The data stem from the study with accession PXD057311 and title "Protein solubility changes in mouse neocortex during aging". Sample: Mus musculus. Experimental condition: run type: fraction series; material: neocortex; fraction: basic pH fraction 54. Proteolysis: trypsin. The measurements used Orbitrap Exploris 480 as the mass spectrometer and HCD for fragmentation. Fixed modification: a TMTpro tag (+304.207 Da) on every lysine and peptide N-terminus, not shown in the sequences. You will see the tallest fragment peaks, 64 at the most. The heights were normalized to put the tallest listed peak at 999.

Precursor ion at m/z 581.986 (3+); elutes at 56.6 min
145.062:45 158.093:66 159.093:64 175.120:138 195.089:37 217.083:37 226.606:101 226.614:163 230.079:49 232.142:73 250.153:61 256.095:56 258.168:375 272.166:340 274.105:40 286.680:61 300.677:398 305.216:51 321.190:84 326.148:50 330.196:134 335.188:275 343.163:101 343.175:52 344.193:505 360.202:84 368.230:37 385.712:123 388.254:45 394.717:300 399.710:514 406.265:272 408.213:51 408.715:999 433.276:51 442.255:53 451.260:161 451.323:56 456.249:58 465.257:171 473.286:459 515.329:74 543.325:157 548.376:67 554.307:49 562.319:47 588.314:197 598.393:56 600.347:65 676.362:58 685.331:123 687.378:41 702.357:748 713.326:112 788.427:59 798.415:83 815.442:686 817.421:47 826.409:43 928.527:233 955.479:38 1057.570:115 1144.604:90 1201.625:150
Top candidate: THGSEIINDLQGR
Confidence: firm
Next best: none
Elemental formula: C67[13C]7H123N21[15N]2O25; Calculated monoisotopic mass: 1742.9236 Da; Share of listed intensity explained: 75%; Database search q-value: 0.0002; From protein: Rho-associated protein kinase 2 (Rock2, P70336); Protein positions: 635-647; Residues the ladder does not order: none
Interpreted peaks: {"int. GS": 145.062, "y1-NH3": 158.093, "y1": 175.120, "int. HG": 195.089, "int. SE": 217.083, "int. ND": 230.079, "y2": 232.142, "int. GSE-H2O": 256.095, "b2^2": 272.166, "int. GSE": 274.105, "b3^2": 300.677, "whole tag": 305.216, "b4-H2O^2": 335.188, "int. IND": 343.163, "y3-NH3": 343.175, "b4^2": 344.193, "y3": 360.202, "b5-H2O^2": 399.710, "b1": 406.265, "b5^2": 408.715, "b6-H2O^2": 456.249, "b6^2": 465.257, "y4": 473.286, "a2": 515.329, "b2": 543.325, "y5": 588.314, "b3": 600.347, "y6-NH3": 685.331, "b4": 687.378, "y6": 702.357, "b5-H2O": 798.415, "y7": 815.442, "y8": 928.527, "y9": 1057.570, "y10": 1144.604, "y11": 1201.625}